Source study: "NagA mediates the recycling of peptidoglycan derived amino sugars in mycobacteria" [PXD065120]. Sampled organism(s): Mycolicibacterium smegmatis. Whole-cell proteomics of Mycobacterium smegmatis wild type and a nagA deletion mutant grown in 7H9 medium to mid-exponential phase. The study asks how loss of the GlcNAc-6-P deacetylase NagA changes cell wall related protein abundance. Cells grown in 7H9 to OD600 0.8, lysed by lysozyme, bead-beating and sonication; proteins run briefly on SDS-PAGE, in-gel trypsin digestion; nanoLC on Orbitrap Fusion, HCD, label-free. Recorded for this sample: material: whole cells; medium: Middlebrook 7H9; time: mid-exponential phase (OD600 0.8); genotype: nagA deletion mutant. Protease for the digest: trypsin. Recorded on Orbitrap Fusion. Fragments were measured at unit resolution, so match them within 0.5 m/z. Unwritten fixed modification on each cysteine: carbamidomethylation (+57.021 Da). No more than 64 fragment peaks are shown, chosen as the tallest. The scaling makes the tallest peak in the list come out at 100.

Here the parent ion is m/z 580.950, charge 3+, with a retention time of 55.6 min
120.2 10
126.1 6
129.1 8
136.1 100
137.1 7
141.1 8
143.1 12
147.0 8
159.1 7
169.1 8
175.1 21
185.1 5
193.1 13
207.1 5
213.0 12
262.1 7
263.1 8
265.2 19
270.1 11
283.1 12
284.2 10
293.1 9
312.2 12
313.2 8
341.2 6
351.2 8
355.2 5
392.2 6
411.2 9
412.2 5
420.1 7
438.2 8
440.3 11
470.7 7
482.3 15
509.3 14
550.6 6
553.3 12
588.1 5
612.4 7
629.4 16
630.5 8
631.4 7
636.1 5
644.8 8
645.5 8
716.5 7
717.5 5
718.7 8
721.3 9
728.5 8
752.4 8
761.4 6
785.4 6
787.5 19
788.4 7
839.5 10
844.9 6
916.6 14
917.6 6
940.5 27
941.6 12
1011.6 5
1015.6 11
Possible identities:
1. YEPAGPDAPDVFAVHR | 0.99
Modified residues: none
Calculated mass: 1739.8267 Da
Bonds covered: 9 of 15
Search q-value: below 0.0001
Source protein: Ribonuclease E (rne, A0R152)
Location: 646-661
Organism: Mycolicibacterium smegmatis
Peak assignments:
120.2 10 imm F
126.1 6 ?
129.1 8 ?
136.1 100 imm Y
137.1 7 ?
141.1 8 ?
143.1 12 ?
147.0 8 b2++
159.1 7 ?
169.1 8 ?
175.1 21 y1
185.1 5 ?
193.1 13 ?
207.1 5 ?
213.0 12 ?
262.1 7 ?
263.1 8 ?
265.2 19 a2
270.1 11 ?
283.1 12 ?
284.2 10 ?
293.1 9 b2
312.2 12 y2
313.2 8 ?
341.2 6 ?
351.2 8 ?
355.2 5 ?
392.2 6 b8-H2O++
411.2 9 y3
412.2 5 ?
420.1 7 ?
438.2 8 ?
440.3 11 ?
470.7 7 y8++
482.3 15 y4
509.3 14 ?
550.6 6 ?
553.3 12 ?
588.1 5 ?
612.4 7 ?
629.4 16 y5
630.5 8 ?
631.4 7 ?
636.1 5 ?
644.8 8 ?
645.5 8 ?
716.5 7 ?
717.5 5 ?
718.7 8 ?
721.3 9 ?
728.5 8 y6
752.4 8 ?
761.4 6 ?
785.4 6 ?
787.5 19 ?
788.4 7 ?
839.5 10 ?
844.9 6 ?
916.6 14 ?
917.6 6 ?
940.5 27 y8
941.6 12 y8 13C
1011.6 5 y9
1015.6 11 ?